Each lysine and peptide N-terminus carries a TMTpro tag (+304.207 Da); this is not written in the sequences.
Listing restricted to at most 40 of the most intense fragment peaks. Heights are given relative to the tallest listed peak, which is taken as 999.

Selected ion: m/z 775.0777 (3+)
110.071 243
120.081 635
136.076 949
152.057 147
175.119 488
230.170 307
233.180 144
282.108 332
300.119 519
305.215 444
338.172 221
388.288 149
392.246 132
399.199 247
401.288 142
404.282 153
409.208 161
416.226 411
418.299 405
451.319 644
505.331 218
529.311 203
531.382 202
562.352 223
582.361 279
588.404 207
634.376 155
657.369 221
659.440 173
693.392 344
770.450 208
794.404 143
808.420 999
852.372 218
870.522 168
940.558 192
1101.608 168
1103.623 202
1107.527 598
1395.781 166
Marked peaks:
175.119: y1
416.226: y4
529.311: y5
657.369: y6
770.450: y7
940.558: y9
1103.623: y10
392.246: b1
505.331: b2
562.352: b3
693.392: b4
808.420: b5
1107.527: b8
399.199: y4-NH3
282.108: internal DPS-H2O
300.119: internal DPS
136.076: Imm-Y
305.215: tag ion
Matches:
1. SIGMDPSDIYAVIQIPGSR [99%]
Formula: C96[13C]7H168N24[15N]2O32S | Calculated monoisotopic mass: 2322.2214 Da | Protein match: Zinc finger CCHC domain-containing protein 3 (ZCCHC3, Q9NUD5)

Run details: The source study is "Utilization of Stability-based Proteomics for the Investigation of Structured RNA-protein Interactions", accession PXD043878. The sample originates from Homo sapiens. Recorded for this sample: strain: LNCaP; material: nuclear lysate. The sample was digested using trypsin. For these measurements the instrument was Orbitrap Exploris 480 and fragmentation was done by HCD.